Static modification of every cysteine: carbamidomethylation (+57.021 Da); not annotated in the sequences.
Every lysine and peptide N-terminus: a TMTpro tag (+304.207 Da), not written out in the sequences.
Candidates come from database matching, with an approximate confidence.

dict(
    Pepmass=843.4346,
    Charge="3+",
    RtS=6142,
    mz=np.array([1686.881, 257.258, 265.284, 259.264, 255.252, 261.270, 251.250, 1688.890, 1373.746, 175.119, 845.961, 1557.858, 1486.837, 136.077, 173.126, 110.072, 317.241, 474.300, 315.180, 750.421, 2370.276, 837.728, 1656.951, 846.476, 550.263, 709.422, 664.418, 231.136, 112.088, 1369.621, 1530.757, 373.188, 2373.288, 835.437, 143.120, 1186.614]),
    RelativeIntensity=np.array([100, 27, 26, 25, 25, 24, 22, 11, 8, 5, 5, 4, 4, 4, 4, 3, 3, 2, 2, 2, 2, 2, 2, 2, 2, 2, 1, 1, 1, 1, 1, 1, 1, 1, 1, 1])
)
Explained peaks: 664.418 y3 +NVK; 709.422 b3 +QYL; 1369.621 b9; 110.072 imm H; 136.077 imm Y
Rank 1: QYLDDCGNVINMHNVK
Match probability: 60%
Next best: something unlisted 40%
Neutral mass: 2527.282 Da

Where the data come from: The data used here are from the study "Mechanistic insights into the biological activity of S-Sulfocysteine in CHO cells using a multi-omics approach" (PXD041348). Source species: Cricetulus griseus. Recorded for this sample: run type: fraction series; strain: CHO-K1 GS; material: cells; extract: tryptic peptides, high pH reversed-phase fraction; fraction: fraction 3. Proteolysis was carried out with trypsin. Acquisition instrument: timsTOF Pro.